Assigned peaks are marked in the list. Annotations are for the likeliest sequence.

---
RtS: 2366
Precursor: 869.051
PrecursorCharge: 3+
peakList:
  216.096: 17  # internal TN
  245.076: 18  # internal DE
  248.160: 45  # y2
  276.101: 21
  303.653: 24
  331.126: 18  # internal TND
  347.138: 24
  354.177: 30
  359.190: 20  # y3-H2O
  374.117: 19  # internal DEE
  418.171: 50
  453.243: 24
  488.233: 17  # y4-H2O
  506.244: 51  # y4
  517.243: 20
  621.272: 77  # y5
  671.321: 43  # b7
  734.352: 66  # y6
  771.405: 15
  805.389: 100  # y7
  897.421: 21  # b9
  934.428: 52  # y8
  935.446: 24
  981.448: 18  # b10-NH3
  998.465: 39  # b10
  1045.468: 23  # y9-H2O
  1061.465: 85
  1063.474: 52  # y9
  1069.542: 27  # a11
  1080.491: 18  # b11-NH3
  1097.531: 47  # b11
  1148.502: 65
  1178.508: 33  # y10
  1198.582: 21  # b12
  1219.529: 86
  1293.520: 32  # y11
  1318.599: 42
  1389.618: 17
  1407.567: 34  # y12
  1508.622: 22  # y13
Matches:
  ASNGNARPETVTNDDEEALDEETK (firm, 99%)
Formula: C103H165N31O48
Bonds covered: 14 of 23
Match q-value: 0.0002
Source protein: RNA-binding protein 25 (RBM25, P49756)
Residues: 178-201
Taxon: Homo sapiens
Order not shown by the fragments: A1-R7, P8-E9, T23-K24

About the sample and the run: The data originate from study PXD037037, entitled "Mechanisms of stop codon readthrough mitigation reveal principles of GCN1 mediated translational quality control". The study covers Caenorhabditis elegans and Homo sapiens. Proteins were subjected to digestion with trypsin. The fragmentation method was HCD, and the measurements were made on Q Exactive HF.